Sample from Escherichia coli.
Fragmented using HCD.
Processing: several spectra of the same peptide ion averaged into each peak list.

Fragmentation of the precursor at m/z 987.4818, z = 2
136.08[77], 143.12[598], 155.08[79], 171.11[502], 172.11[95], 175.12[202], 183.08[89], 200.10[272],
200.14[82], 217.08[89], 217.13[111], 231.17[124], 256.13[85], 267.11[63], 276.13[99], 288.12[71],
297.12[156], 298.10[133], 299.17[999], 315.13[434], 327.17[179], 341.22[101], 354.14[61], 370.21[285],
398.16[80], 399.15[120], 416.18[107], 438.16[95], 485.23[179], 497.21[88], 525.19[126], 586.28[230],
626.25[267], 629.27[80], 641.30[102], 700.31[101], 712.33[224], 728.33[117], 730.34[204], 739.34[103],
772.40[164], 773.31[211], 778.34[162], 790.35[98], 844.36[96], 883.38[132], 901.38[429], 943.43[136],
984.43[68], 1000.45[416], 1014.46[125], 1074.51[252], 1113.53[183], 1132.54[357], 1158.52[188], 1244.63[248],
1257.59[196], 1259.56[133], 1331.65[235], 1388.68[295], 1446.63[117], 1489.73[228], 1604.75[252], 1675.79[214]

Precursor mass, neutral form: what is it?
Neutral mass = 2 × (m/z − 1.00728) = 1972.949 Da.

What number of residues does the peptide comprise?
20 amino acid residues.

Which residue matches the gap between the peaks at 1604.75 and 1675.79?
The gap equals 71.04 and corresponds to alanine (A), which has a residue mass of 71.04.

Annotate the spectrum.
231.17: y2 +VL, 772.40: y6, 1074.51: y10, 1244.63: y12 +IG, 1331.65: y13 +S, 1388.68: y14 +G, 1489.73: y15 +T, 1604.75: y16 +D, 1675.79: y17 +A, 171.11: b2 +AV, 299.17: b3 +Q, 370.21: b4 +A, 485.23: b5 +D, 586.28: b6 +T, 730.34: b8 +GS, 341.22: y3-H2O, 1113.53: y11-H2O, 712.33: b8-H2O, 143.12: a2, 172.11: QA-CO internal, 200.10: QA internal, 217.08: DT internal, 267.11: HE internal, 276.13: FQ internal, 288.12: ADT internal, 315.13: QAD internal, 354.14: SHE internal, 416.18: QADT internal

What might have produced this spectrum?
* AVQADTGSIGGSASHEFQVL, probability 99%

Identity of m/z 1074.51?
Peak m/z 1074.51 -> y10: the last 10 residues (GSASHEFQVL), charge 1+.

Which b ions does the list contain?
b2, b3, b4, b5, b6 and b8.

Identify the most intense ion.
For m/z 299.17, the assignment is b3: the first 3 residues (AVQ), charge 1+.